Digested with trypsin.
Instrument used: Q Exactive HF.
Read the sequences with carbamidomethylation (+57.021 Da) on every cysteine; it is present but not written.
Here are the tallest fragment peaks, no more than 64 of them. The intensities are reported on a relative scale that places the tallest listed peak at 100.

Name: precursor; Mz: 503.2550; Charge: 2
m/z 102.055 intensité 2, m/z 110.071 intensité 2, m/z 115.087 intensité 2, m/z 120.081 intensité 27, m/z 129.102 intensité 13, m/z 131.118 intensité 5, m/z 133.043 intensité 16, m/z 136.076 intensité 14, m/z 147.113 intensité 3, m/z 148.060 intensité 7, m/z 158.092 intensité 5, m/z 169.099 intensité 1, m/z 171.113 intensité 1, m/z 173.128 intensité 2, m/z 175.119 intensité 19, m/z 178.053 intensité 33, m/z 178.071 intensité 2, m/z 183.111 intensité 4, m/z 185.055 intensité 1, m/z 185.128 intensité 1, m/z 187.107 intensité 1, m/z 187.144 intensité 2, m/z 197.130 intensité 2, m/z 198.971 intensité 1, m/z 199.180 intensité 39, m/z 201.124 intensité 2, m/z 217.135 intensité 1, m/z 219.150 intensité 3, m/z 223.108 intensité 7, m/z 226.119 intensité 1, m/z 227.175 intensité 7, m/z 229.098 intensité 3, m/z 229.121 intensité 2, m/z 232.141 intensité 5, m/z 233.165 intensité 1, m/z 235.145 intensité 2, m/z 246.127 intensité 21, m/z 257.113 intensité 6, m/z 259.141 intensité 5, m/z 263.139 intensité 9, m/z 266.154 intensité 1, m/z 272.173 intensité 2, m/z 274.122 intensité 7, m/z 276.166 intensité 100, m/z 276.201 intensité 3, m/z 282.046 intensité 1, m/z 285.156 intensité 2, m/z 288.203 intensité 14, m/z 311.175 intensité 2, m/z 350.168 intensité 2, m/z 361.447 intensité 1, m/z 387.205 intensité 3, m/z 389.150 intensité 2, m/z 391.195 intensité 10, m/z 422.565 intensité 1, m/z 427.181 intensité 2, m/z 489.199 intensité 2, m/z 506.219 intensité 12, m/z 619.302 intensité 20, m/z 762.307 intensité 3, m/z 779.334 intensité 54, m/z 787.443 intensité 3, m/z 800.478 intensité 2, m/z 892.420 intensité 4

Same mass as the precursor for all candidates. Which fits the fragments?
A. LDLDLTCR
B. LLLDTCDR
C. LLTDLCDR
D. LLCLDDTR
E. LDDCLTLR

Choice D (LLCLDDTR). Match counts for b and y ions: 3 for A, 4 for B, 4 for C, 9 for D and 4 for E.

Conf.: 99%
Peak assignments:
133.043,Imm-C(cam)
158.092,y1-NH3
175.119,y1
199.180,a2
227.175,b2
246.127,int LC-CO
259.141,y2-NH3
274.122,int LC
276.166,y2
387.205,b3
389.150,int CLD
391.195,y3
506.219,y4
619.302,y5
762.307,y6-NH3
779.334,y6
892.420,y7